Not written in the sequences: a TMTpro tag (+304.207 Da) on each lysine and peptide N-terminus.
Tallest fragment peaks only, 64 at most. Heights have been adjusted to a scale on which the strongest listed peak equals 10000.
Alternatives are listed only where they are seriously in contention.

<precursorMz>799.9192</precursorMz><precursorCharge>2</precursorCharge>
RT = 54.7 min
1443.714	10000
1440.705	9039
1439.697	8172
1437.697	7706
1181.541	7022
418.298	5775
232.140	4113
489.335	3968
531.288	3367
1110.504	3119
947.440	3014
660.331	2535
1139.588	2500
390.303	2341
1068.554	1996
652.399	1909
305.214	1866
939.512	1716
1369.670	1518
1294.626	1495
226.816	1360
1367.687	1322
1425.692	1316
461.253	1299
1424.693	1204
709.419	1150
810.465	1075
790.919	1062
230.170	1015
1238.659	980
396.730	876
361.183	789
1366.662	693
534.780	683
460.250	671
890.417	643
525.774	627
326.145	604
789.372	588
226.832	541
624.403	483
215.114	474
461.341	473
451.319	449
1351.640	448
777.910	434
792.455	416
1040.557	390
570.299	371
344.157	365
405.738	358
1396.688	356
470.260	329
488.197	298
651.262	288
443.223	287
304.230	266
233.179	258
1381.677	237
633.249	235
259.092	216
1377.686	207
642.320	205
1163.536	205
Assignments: y2 +GR at 232.14 | y3 +E at 361.18 | y4 +V at 460.25 | y5 +A at 531.29 | y6 +E at 660.33 | y7 +E at 789.37 | y8 +T at 890.42 | y9 +G at 947.44 | y10 +Y at 1110.50 | y11 +A at 1181.54 | b1 +L at 418.30 | b2 +A at 489.34 | b3 +Y at 652.40 | b4 +G at 709.42 | b5 +T at 810.47 | b6 +E at 939.51 | b7 +E at 1068.55 | b8 +A at 1139.59 | b9 +V at 1238.66 | b10 +E at 1367.69 | y2-NH3 at 215.11 | y3-NH3 at 344.16 | y4-NH3 at 443.22 | y6-H2O at 642.32 | y11-H2O at 1163.54 | b5-H2O at 792.46 | a1 at 390.30 | a2 at 461.34 | a3 at 624.40 | a7 at 1040.56 | precursor-H2O++ at 790.92 | internal EE at 259.09 | tag ion at 305.21
Ranked matches: {"LAYGTEEAVEGR": "99%"}
Mods: only the fixed ones; Formula: C63[13C]7H112N16[15N]2O24; Precursor error: -2.1 ppm; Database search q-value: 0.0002; From protein: 1,4-dihydroxy-2-naphthoyl-CoA synthase (menB, Q6MHP8); Species: Bdellovibrio bacteriovorus; Precursor neutral mass: 1597.824 Da

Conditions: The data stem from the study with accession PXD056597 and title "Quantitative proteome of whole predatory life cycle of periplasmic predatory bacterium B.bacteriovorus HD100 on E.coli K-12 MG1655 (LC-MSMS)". Origin (species): Bdellovibrio bacteriovorus HD100. The sample: strain: HD100 and K-12 MG1655; material: cell pellet; genotype: wild type; medium: Ca/HEPES buffer. The digesting enzyme was trypsin. The mass spectrometer used for acquisition was Orbitrap Fusion Lumos.